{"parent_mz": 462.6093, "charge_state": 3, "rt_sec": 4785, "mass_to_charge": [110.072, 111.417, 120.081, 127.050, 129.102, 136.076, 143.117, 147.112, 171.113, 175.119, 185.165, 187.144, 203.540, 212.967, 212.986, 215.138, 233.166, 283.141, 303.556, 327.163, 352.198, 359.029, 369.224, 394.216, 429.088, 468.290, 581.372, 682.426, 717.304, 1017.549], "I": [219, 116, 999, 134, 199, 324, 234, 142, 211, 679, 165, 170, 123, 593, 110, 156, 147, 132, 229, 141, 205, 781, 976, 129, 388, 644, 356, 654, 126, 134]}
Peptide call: VASSVFITLVPPR - 99%
Mods: none; Calculated monoisotopic mass: 1384.8078 Da; Protein's organism: Bos taurus; Residues whose order the peaks leave open: V1-A2, S3-I7
Fragment ions:
* 120.081 = imm F
* 143.117 = a2
* 171.113 = b2
* 175.119 = y1
* 187.144 = int(IT-28)
* 215.138 = int(IT)
* 327.163 = b4-18
* 352.198 = y3-17
* 369.224 = y3
* 468.290 = y4
* 581.372 = y5
* 682.426 = y6

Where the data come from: The biological source of the sample is Bos taurus. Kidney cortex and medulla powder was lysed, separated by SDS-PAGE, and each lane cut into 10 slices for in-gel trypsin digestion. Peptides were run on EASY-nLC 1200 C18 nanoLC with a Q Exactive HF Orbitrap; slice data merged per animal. Recorded for this sample: strain: German Holstein; material: kidney cortex and medulla; medium: total mixed ration, 15% crude protein. The peptides result from digestion with trypsin. Acquired on Q Exactive HF.